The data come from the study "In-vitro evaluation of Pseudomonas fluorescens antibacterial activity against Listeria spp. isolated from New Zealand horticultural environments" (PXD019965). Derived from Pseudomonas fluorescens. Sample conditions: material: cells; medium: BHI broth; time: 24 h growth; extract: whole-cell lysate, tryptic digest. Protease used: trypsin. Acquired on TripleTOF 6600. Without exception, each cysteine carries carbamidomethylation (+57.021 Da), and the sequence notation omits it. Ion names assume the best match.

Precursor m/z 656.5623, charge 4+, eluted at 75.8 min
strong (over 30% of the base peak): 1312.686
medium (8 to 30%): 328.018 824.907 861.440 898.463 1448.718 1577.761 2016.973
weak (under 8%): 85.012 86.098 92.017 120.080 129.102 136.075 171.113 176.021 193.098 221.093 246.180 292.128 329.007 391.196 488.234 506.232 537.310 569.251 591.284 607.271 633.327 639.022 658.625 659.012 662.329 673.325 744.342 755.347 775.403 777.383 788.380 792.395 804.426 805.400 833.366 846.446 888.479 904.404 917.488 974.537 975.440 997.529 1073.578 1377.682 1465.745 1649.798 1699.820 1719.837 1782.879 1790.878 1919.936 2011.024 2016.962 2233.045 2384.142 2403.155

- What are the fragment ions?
  Imm-L/I	86.098
y1-H2O	129.102
Imm-Y	136.075
internal AV	171.113
a2	193.098
b2	221.093
y2	246.180
b3	292.128
b4	391.196
b5	506.232
b6	607.271
y7	804.426
y15++	824.907
b8	833.366
y8	861.440
b9	904.404
y9	974.537
b10	975.440
y12	1377.682
y13	1448.718
y14	1577.761
y16	1719.837
y17	1790.878
y18	1919.936
y19	2016.973
y21	2233.045
y23	2403.155

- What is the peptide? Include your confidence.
    GYAVDTPEAAAEACDKIGGSEWVVK (prob. 99%)

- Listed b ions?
  b2, b3, b4, b5, b6, b8, b9 and b10.